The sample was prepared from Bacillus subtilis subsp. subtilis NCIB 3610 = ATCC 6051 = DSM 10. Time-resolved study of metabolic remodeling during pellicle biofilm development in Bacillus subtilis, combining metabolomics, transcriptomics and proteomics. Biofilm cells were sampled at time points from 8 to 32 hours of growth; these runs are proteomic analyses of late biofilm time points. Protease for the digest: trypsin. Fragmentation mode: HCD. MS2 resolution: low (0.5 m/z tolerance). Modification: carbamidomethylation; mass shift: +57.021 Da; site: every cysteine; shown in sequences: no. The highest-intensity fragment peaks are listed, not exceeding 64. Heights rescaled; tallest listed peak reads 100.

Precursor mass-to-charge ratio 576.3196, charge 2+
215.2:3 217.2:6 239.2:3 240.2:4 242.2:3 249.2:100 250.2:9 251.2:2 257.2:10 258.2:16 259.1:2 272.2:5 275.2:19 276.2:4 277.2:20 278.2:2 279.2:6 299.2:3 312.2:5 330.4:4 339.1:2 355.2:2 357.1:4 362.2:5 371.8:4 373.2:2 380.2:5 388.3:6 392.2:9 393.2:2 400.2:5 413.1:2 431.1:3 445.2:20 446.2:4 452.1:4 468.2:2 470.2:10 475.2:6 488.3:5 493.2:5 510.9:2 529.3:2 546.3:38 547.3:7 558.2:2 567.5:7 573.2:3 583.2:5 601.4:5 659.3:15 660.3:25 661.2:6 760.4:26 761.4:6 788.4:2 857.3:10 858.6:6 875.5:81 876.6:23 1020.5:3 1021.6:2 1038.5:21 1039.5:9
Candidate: LYDTITGIQK 99%
Error: +1.1 ppm | Intensity explained: 71% | Bond coverage: 8 of 9 | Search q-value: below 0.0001 | Taxon: Bacillus subtilis | Measured neutral mass: 1150.625 Da | Residues whose order the peaks leave open: Q9-K10
Annotated peaks:
215.2 3 unknown
217.2 6 unknown
239.2 3 unknown
240.2 4 unknown
242.2 3 unknown
249.2 100 a2
250.2 9 unknown
251.2 2 unknown
257.2 10 y2-18
258.2 16 y2-17
259.1 2 b2-18
272.2 5 unknown
275.2 19 y2
276.2 4 unknown
277.2 20 b2
278.2 2 unknown
279.2 6 unknown
299.2 3 unknown
312.2 5 unknown
330.4 4 unknown
339.1 2 unknown
355.2 2 unknown
357.1 4 unknown
362.2 5 unknown
371.8 4 unknown
373.2 2 unknown
380.2 5 unknown
388.3 6 y3
392.2 9 b3
393.2 2 b3 M+1
400.2 5 unknown
413.1 2 unknown
431.1 3 unknown
445.2 20 y4
446.2 4 y4 M+1
452.1 4 unknown
468.2 2 unknown
470.2 10 unknown
475.2 6 b4-18
488.3 5 unknown
493.2 5 b4
510.9 2 unknown
529.3 2 y5-17
546.3 38 y5
547.3 7 y5 M+1
558.2 2 unknown
567.5 7 unknown
573.2 3 unknown
583.2 5 unknown
601.4 5 unknown
659.3 15 y6
660.3 25 unknown
661.2 6 unknown
760.4 26 y7
761.4 6 y7 M+1
788.4 2 unknown
857.3 10 unknown
858.6 6 unknown
875.5 81 y8
876.6 23 y8 M+1
1020.5 3 y9-18
1021.6 2 y9-18 M+1
1038.5 21 y9
1039.5 9 y9 M+1